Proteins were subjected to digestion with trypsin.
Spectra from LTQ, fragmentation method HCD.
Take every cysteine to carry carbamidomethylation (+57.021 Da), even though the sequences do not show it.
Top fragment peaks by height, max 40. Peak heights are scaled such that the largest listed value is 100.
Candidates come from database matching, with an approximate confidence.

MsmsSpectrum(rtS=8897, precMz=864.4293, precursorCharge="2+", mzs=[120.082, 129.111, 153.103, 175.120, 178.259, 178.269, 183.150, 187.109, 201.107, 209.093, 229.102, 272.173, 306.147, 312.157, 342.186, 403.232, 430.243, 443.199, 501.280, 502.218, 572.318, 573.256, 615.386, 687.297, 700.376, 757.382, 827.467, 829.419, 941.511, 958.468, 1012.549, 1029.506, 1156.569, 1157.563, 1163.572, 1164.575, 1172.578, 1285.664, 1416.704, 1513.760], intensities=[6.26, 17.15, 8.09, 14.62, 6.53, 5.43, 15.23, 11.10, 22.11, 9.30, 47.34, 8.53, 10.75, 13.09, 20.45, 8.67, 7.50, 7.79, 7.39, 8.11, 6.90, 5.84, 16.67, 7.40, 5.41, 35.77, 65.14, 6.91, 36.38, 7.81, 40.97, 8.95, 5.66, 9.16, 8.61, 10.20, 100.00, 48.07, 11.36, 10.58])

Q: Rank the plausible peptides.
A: DVPMICANPDLVVER [0.99]

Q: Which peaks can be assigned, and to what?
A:
175.120,y1
403.232,y3
615.386,y5
827.467,y7
941.511,y8
1012.549,y9
1172.578,y10
1285.664,y11
1416.704,y12
1513.760,y13
757.382,y13++
312.157,b3
443.199,b4
187.109,a2
201.107,internal PM-CO
229.102,internal PM
342.186,internal PMI
502.218,internal PMIC
573.256,internal PMICA
687.297,internal PMICAN

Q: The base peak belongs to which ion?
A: You are looking at y10 at m/z 1172.578, which corresponds to the last 10 residues (CANPDLVVER), charge 1+.

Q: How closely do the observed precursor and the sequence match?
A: Theoretical m/z 864.4264; mass error +3.4 ppm.